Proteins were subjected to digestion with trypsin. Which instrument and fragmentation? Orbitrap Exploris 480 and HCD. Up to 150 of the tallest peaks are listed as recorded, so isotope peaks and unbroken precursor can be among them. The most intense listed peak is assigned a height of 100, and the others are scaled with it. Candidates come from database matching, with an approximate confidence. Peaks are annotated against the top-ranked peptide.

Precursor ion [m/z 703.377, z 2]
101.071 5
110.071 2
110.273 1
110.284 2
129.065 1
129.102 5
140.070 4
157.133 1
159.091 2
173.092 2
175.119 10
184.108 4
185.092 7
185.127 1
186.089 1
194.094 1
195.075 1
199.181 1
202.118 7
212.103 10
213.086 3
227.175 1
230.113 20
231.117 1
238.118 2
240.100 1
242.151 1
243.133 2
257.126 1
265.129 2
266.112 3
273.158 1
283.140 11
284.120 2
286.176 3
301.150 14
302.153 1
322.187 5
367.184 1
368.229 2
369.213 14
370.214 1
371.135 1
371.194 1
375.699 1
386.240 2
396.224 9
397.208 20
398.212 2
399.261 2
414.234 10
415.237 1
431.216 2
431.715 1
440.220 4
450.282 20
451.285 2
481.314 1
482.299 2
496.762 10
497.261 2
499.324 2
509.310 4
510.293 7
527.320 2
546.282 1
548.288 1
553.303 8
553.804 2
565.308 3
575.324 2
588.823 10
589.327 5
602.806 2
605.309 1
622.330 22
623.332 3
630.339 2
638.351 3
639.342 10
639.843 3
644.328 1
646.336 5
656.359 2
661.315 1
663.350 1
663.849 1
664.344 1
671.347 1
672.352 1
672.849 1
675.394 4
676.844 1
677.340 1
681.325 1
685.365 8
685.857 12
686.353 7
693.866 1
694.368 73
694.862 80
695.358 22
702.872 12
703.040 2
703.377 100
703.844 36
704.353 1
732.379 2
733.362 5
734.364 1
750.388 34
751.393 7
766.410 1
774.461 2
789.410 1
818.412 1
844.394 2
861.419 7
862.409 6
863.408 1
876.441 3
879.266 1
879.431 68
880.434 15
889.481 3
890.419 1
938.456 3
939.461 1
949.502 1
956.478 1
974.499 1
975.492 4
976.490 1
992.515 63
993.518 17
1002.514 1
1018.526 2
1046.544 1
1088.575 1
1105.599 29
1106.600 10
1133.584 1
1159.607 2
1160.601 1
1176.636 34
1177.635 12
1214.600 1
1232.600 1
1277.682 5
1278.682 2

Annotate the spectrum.
  101.071 a1
  157.133 int. AL-CO
  173.092 int. TA
  175.119 y1
  185.127 int. AL
  199.181 int. LL-CO
  202.118 a2
  212.103 b2-H2O
  213.086 b2-NH3
  227.175 int. LL
  230.113 b2
  231.117 b2 iso1
  243.133 int. LE
  273.158 a3
  283.140 b3-H2O
  284.120 b3-NH3
  286.176 int. TAL
  301.150 b3
  302.153 b3 iso1
  322.187 y2
  367.184 y6-NH3++
  371.194 int. LEQ
  375.699 y6++
  386.240 a4
  396.224 b4-H2O
  397.208 b4-NH3
  398.212 b4-NH3 iso1
  399.261 int. TALL
  414.234 b4
  415.237 b4 iso1
  431.216 y7-H2O++
  431.715 y7-H2O++ iso1
  440.220 y7++
  450.282 y3
  451.285 y3 iso1
  496.762 y8++
  497.261 y8++ iso1
  499.324 a5
  509.310 b5-H2O
  510.293 b5-NH3
  527.320 b5
  548.288 y4-NH3
  553.303 y9++
  553.804 y9++ iso1
  565.308 y4
  588.823 y10++
  589.327 y10++ iso1
  605.309 y5-NH3
  622.330 y5
  623.332 y5 iso1
  630.339 y11-H2O++
  638.351 b6-H2O
  639.342 y11++
  639.843 y11++ iso1
  656.359 b6
  694.368 precursor-H2O++
  694.862 precursor-NH3++
  695.358 precursor-NH3++ iso1
  703.377 precursor++
  732.379 y6-H2O
  733.362 y6-NH3
  734.364 y6-NH3 iso1
  750.388 y6
  751.393 y6 iso1
  766.410 b7-H2O
  861.419 y7-H2O
  862.409 y7-NH3
  863.408 y7-NH3 iso1
  879.431 y7
  880.434 y7 iso1
  938.456 b9-H2O
  939.461 b9-H2O iso1
  974.499 y8-H2O
  975.492 y8-NH3
  976.490 y8-NH3 iso1
  992.515 y8
  993.518 y8 iso1
  1088.575 y9-NH3
  1105.599 y9
  1106.600 y9 iso1
  1159.607 y10-NH3
  1160.601 y10-NH3 iso1
  1176.636 y10
  1177.635 y10 iso1
  1214.600 b11-NH3
  1277.682 y11
  1278.682 y11 iso1

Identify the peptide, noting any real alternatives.
QTALLEQGDKFR
Est. probability: 99%
Alternative assignments: none in contention

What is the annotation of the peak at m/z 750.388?
m/z 750.388, ion y6, the last 6 residues (QGDKFR), charge 1+.